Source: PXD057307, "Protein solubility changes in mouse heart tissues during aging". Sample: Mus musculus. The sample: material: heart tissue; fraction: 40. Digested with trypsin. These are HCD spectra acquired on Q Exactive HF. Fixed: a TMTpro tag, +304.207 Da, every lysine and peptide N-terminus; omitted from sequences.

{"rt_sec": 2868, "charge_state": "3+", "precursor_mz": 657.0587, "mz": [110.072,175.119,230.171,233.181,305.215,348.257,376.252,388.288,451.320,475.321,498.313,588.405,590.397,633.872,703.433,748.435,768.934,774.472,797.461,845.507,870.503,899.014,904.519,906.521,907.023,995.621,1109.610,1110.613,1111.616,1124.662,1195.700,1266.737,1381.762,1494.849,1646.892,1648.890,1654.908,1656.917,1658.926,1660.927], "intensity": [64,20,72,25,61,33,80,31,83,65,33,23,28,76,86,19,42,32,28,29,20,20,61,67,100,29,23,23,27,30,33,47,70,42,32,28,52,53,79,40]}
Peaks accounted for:
451.320  y1 +K
995.621  y6
498.313  y6²⁺
1124.662  y7 +E
1195.700  y8 +A
1266.737  y9 +A
633.872  y9²⁺
1381.762  y10 +D
1494.849  y11 +I
797.461  y12²⁺ +V
376.252  b1 +A
475.321  b2 +V
588.405  b3 +I
703.433  b4 +D
774.472  b5 +A
845.507  b6 +A
590.397  y2-NH3
348.257  a1
305.215  whole tag
Peptide candidates:
1. AVIDAAETSSLRK | 0.99
Modified residues: only the fixed ones; Chemical formula: C73[13C]14H151N19[15N]4O27; Matched intensity: 50%; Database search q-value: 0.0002; Protein: E3 ubiquitin/ISG15 ligase TRIM25 (Trim25, Q61510); Observed mass: 1968.154 Da; Order not shown by the fragments: T8-R12